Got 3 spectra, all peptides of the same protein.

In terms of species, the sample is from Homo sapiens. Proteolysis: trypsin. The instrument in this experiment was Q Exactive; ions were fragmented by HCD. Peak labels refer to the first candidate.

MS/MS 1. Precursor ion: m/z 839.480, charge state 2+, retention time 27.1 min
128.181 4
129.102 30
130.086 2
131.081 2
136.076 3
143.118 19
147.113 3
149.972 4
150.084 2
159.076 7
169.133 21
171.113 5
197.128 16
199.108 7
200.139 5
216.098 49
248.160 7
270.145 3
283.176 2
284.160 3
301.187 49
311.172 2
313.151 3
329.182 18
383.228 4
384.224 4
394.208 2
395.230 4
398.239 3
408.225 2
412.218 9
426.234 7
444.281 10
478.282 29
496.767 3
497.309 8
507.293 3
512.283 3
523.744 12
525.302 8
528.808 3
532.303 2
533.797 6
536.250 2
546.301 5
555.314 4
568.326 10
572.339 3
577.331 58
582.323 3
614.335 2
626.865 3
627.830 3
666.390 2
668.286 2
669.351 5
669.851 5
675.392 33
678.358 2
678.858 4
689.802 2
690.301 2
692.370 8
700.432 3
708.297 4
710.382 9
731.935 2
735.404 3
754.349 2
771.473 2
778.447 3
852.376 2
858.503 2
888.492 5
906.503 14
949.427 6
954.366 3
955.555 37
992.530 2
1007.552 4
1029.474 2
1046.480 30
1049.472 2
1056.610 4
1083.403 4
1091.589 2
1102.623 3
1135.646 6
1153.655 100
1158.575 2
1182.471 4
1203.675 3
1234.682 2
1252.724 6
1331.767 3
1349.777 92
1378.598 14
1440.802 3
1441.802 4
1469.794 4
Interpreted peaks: 147.113 y1 +K; 248.160 y2 +T; 444.281 y4 +PV; 572.339 y5 +Q; 700.432 y6 +K; 771.473 y7 +A; 858.503 y8 +S; 955.555 y9 +P; 478.282 y9++; 1056.610 y10 +T; 528.808 y10++; 1153.655 y11 +P; 577.331 y11++; 1252.724 y12 +V; 626.865 y12++; 1349.777 y13 +P; 675.392 y13++; 731.935 y14++ +I; 159.076 b2 +SA; 216.098 b3 +G; 329.182 b4 +I; 426.234 b5 +P; 525.302 b6 +V; 1234.682 b13; 129.102 y1-H2O; 130.086 y1-NH3; 555.314 y5-NH3; 1135.646 y11-H2O; 568.326 y11-H2O++; 1331.767 y13-H2O; 666.390 y13-H2O++; 311.172 b4-H2O; 408.225 b5-H2O; 507.293 b6-H2O; 131.081 a2; 301.187 a4; 398.239 a5; 497.309 a6; 143.118 int GI-CO; 169.133 int PV-CO; 171.113 int GI; 197.128 int PV; 199.108 int PT; 384.224 int PSAK; 395.230 int PVPT; 512.283 int PSAKQ; 582.323 int PTPSAK
Hits: {"SAGIPVPTPSAKQPVTK": 0.99}
Probable second peptide in the scan: AKGQPREPQVYTLPPSQEEMTK/3 at m/z 838.76, with 200.139 b2; 852.376 y7; 949.427 y8; 992.530 b9; 1046.480 y9; 1091.589 b10

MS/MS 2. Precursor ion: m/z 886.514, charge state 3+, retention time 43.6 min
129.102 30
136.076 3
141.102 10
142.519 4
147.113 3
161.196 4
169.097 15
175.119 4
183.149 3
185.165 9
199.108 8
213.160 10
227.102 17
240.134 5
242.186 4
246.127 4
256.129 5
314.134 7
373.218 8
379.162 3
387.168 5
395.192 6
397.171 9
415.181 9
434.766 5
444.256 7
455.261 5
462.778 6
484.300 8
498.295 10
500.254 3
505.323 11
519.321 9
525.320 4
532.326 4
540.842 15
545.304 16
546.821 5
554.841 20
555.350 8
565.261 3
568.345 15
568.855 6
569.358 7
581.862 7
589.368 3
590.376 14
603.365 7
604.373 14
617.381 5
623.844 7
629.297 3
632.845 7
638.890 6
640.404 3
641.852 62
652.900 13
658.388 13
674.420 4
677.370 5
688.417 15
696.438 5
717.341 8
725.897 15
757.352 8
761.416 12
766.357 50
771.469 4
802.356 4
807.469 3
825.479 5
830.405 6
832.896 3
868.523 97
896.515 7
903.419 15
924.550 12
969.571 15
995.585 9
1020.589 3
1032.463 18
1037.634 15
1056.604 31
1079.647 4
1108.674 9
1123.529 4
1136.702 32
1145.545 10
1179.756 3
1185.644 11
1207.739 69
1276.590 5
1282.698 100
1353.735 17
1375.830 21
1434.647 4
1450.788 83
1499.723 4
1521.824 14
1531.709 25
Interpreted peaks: 175.119 y1 +R; 373.218 y3 +PT; 444.256 y4 +A; 545.304 y5 +T; 658.388 y6 +I; 771.469 y7 +I; 868.523 y8 +P; 434.766 y8++; 969.571 y9 +T; 1056.604 y10 +S; 1185.644 y11 +E; 1282.698 y12 +P; 641.852 y12++; 1353.735 y13 +A; 677.370 y13++; 1450.788 y14 +P; 725.897 y14++; 1521.824 y15 +A; 761.416 y15++; 455.261 b5; 568.345 b6 +L; 696.438 b7 +K; 825.479 b8 +E; 924.550 b9 +V; 462.778 b9++; 1037.634 b10 +L; 519.321 b10++; 1136.702 b11 +V; 568.855 b11++; 1207.739 b12 +A; 604.373 b12++; 652.900 b13++ +P; 1375.830 b14 +A; 688.417 b14++; 632.845 y12-H2O++; 169.097 b2-NH3; 807.469 b8-H2O; 185.165 int VL-CO; 199.108 int PT; 213.160 int VL; 227.102 int PE; 240.134 int APA; 256.129 int GPT; 314.134 int PES; 395.192 int PAPE; 415.181 int PEST; 569.358 b11++ 13C
Hits: {"KGPTALKEVLVAPAPESTPIITAPTR": 0.99}
Probable second peptide in the scan: LKPGTMIEWGNNWAR/2 at m/z 886.95, with 242.186 b2; 717.341 y6; 903.419 y7; 1032.463 y8; 1145.545 y9; 1276.590 y10; 1434.647 y12; 1531.709 y13

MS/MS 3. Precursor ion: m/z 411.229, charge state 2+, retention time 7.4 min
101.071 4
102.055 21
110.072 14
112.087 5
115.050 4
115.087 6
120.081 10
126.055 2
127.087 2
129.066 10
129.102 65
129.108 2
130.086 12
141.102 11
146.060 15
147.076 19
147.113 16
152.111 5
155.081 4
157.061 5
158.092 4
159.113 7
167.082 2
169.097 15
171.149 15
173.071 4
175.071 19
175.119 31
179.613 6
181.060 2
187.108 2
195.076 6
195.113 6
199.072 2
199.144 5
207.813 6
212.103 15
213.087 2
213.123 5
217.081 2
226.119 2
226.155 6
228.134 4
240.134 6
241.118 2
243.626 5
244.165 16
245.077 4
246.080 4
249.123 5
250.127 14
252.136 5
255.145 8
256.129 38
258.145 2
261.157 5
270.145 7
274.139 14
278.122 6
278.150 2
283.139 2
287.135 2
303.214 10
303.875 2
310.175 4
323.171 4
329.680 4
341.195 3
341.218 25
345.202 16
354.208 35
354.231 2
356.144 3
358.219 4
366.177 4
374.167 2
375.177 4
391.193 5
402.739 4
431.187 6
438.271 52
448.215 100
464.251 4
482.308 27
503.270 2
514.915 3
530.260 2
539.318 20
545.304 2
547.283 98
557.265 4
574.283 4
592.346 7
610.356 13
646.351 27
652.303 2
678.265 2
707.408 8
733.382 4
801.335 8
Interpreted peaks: 147.113 y1 +K; 244.165 y2 +P; 341.218 y3 +P; 438.271 y4 +P; 539.318 y5 +T; 610.356 y6 +A; 707.408 y7 +P; 354.208 y7++; 115.050 b2 +GG; 212.103 b3 +P; 283.139 b4 +A; 129.102 y1-H2O; 130.086 y1-NH3; 226.155 y2-H2O; 261.157 y5-H2O++; 592.346 y6-H2O; 345.202 y7-H2O++; 366.177 b5-H2O; 255.145 a4; 226.119 int GPA; 252.136 int PAT-H2O; 270.145 int PAT; 464.251 int PATPP
Hits: {"GGPATPPPK": 0.99}

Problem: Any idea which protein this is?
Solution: Nascent polypeptide-associated complex subunit alpha, muscle-specific form (NACA, E9PAV3).